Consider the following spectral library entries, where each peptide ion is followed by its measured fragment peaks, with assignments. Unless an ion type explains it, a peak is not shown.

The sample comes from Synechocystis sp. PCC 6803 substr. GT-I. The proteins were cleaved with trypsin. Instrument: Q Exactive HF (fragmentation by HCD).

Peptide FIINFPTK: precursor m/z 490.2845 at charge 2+
70.0659 74 imm P
84.0814 16 imm K-NH3
86.0971 912 imm L/I
120.0811 999 imm F
129.1024 35 y1-H2O
130.0863 14 y1-NH3
147.1129 58 y1
171.1128 22 int. PT-CO
199.1080 27 int. PT
199.1806 26 int. II-CO
227.1756 15 int. II
228.1345 78 int. IN
230.1501 14 y2-H2O
233.1651 991 a2
234.1238 14 int. NF-CO
248.1605 40 y2
261.1600 201 b2
262.1186 16 int. NF
327.2032 46 y3-H2O
341.2190 14 int. IIN
345.2135 491 y3
346.1767 15 int. FPT
375.2029 38 int. INF
474.2697 23 y4-H2O
488.2878 12 b4
492.2821 161 y4
589.2991 24 y5-NH3
606.3254 160 y5
701.3971 12 y6-H2O
702.3820 19 y6-NH3
719.4092 532 y6
832.4949 65 y7
Estimated confidence: 99%

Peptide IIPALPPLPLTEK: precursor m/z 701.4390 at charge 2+
102.0554 37 imm E
129.1023 37 y1-H2O
130.0863 23 y1-NH3
141.1022 110 int. PA-CO
147.1127 53 y1
169.0973 672 int. PA
183.1492 36 int. IP-CO
199.1807 178 a2
211.1442 43 int. IP
227.1755 74 b2
282.1813 417 int. IPA
308.1961 24 int. LPP
367.2711 28 a4
379.2345 31 int. PALP
395.2653 111 b4
447.7684 363 y8^2
504.3123 17 y9^2
508.3496 27 b5
587.3400 132 y5
588.3525 80 y11^2
589.3705 27 int. PALPPL
797.4764 152 y7
876.5193 32 y8-H2O
894.5298 999 y8
1007.6149 74 y9
1078.6525 38 y10
1175.7050 124 y11
Estimated confidence: 99%